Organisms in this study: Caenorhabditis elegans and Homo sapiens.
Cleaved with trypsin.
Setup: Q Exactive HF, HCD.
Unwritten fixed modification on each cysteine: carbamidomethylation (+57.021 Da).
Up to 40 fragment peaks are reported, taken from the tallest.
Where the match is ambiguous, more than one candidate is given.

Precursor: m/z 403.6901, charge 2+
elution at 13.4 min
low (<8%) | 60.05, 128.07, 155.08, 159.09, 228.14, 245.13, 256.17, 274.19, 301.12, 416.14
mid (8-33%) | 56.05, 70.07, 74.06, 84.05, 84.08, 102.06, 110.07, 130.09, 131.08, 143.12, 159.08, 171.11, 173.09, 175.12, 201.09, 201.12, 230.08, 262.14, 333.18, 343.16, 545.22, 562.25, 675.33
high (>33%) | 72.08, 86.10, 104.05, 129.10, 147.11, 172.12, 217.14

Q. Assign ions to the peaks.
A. {"147.11": "y1+ +K", "262.14": "y2+ +D", "333.18": "y3+ +A", "562.25": "y5+ +ND", "675.33": "y6+ +I", "245.13": "b2+ +MI", "129.10": "y1-H2O+", "130.09": "y1-NH3+", "545.22": "y5-NH3+", "217.14": "a2+", "228.14": "int(IN)", "230.08": "int(ND)", "301.12": "int(NDA)", "343.16": "int(IND)", "416.14": "int(NDAD)", "84.08": "imm(K-NH3)", "86.10": "imm(L/I)", "104.05": "imm(M)"}

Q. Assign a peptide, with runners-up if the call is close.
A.
  MINDADK (0.99)

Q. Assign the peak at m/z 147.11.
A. The ion at m/z 147.11 is y1+, corresponding to the last residue (K), charge 1+.

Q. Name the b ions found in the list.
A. b2.

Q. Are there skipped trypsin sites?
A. No, none.